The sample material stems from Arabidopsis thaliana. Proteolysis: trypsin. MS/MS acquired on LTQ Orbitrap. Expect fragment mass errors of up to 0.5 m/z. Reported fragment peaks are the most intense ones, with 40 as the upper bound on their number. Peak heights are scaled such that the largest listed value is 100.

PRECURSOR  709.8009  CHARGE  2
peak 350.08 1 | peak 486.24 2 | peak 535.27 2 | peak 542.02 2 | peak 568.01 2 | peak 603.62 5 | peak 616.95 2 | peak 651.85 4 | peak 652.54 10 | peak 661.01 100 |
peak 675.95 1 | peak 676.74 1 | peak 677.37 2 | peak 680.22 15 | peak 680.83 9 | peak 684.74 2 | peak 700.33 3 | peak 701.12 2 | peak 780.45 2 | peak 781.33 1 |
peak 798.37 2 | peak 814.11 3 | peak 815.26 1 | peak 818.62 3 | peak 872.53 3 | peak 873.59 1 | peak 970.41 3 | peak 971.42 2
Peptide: DAYVGDEAQS[+79.9663]KR
Conf.: almost certain
Mods: phosphorylation on S10 | Formula: C55H88N17O25P | Precursor error: -0.2 ppm | Bond coverage: 3 of 11 | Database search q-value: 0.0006
Fragment ions: [(568.01, "y10-H3PO4++"), (652.54, "y11++"), (661.01, "p-H3PO4++"), (700.33, "y6-H3PO4+"), (780.45, "y6-H2O+"), (798.37, "y6+"), (872.53, "y8-H3PO4+"), (873.59, "y8-H3PO4+ M+1"), (970.41, "y8+")]